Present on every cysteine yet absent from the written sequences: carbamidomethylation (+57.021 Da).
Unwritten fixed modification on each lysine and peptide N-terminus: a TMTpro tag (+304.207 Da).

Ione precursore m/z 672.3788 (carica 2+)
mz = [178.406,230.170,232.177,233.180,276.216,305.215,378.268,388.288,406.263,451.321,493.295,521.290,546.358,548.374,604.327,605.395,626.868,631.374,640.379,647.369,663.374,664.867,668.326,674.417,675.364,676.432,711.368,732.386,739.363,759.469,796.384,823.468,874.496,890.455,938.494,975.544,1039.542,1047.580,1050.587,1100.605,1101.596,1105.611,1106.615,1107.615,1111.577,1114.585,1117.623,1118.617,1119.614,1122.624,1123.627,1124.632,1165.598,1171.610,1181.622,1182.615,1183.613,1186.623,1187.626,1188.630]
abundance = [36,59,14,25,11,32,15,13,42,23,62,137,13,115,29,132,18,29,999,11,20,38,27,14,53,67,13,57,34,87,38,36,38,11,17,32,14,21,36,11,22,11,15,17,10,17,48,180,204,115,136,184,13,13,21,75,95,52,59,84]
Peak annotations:
- 451.321: y(1)
- 548.374: y(2)
- 605.395: y(3)
- 676.432: y(4)
- 823.468: y(5)
- 938.494: y(6)
- 406.263: b(1)
- 521.290: b(2)
- 668.326: b(3)
- 739.363: b(4)
- 796.384: b(5)
- 759.469: y(5)-CH4SO
- 874.496: y(6)-CH4SO
- 604.327: b(3)-CH4SO
- 675.364: b(4)-CH4SO
- 732.386: b(5)-CH4SO
- 378.268: a(1)
- 493.295: a(2)
- 711.368: a(4)
- 640.379: prec-CH4SO++
- 663.374: prec-H2O++
- 305.215: whole tag
Possible sequences: {"TDM(ox)AGPK": "secure"}
Chemical formula: C45[13C]14H100N10[15N]4O18S; Calculated monoisotopic mass: 1342.7412 Da; Precursor mass error: +1.4 ppm; Matched intensity: 54%; Backbone bonds with an ion: 6 of 6; Protein: Carbonyl reductase [NADPH] 1 (CBR1, P16152); Organism: Homo sapiens; Order not shown by the fragments: none

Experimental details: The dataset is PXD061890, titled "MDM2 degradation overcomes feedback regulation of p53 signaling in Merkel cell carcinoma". The biological source of the sample is Homo sapiens. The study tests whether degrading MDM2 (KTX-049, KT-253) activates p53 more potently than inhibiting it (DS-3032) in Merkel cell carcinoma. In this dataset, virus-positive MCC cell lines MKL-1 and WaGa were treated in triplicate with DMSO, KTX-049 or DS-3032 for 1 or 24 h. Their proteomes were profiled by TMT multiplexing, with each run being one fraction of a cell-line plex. Enzyme: trypsin. The peptide ions were fragmented by HCD; the mass spectrometer was Orbitrap Fusion Lumos.